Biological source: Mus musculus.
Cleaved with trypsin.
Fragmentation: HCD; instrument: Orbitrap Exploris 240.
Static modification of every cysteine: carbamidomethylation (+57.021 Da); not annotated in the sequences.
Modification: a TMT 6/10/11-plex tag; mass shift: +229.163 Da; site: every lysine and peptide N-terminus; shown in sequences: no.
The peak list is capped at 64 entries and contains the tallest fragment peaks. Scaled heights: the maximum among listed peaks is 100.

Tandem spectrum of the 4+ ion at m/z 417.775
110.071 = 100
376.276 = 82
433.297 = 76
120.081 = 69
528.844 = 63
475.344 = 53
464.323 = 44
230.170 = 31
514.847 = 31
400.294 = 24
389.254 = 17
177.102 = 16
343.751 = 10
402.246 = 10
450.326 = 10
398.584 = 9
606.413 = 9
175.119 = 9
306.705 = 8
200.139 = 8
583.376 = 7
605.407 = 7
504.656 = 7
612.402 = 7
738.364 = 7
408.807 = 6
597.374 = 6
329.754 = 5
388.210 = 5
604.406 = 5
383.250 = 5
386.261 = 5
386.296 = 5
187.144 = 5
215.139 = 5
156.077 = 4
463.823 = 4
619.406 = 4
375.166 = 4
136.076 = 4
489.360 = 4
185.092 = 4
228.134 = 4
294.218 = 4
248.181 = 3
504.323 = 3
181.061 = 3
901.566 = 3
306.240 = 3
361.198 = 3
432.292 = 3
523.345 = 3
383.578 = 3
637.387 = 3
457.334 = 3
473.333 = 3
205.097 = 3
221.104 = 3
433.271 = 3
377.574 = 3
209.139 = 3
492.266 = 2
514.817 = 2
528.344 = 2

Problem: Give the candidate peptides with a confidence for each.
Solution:
#1 KVLQEHVK [0.99]

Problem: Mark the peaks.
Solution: {"110.071": "immonium H", "230.170": "tag ion", "294.218": "b(1)^2", "306.705": "y(3)^2", "343.751": "b(2)^2", "376.276": "y(1)", "398.584": "b(6)^3", "400.294": "b(3)^2", "457.334": "y(2)-H2O", "464.323": "b(4)^2", "475.344": "y(2)", "528.844": "b(5)^2", "597.374": "b(6)^2", "612.402": "y(3)"}